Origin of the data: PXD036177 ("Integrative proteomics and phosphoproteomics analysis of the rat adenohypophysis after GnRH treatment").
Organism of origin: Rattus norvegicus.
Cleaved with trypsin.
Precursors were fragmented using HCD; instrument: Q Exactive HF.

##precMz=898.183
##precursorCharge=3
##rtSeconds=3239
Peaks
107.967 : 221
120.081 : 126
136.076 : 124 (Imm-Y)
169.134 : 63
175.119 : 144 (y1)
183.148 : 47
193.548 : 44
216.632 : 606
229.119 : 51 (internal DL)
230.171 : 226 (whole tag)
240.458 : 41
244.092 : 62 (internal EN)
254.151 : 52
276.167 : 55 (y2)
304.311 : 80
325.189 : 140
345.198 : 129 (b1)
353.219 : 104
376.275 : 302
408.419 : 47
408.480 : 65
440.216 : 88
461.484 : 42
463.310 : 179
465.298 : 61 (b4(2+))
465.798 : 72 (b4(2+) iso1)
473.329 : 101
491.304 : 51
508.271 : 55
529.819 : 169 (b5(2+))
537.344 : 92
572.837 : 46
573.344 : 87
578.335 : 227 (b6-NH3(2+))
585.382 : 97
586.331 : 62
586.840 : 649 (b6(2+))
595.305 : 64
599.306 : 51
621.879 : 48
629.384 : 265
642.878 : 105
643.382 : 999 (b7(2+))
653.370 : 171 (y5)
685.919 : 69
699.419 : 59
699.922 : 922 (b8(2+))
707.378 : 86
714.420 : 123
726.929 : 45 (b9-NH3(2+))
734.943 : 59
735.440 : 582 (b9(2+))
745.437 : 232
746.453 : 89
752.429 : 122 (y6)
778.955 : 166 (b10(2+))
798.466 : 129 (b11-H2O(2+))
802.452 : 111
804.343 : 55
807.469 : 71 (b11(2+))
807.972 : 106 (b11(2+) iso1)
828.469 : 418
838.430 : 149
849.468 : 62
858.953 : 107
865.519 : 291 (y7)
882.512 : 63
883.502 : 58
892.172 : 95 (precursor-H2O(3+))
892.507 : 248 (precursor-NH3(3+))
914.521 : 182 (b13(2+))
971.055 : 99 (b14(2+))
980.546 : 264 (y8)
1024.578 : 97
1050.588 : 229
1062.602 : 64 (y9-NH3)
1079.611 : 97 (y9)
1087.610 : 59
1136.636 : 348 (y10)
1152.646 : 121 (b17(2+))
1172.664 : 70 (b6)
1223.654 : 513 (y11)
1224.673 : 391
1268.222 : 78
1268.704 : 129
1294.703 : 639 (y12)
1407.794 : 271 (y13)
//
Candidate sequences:
1. [TMT6plex]-DK[TMT6plex]VQENLLASGVDLVTYITR: high, 99%
PTMs: a TMT 6/10/11-plex tag on the N-terminus and a TMT 6/10/11-plex tag on K2
Molecular formula: C114[13C]8H204N28[15N]2O37
Matched intensity: 58%
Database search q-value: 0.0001
Source protein: V-type proton ATPase subunit C 1 (Atp6v1c1, Q5FVI6)
Residues: 85-104
Residues the ladder does not order: K2-Q4, T16-Y17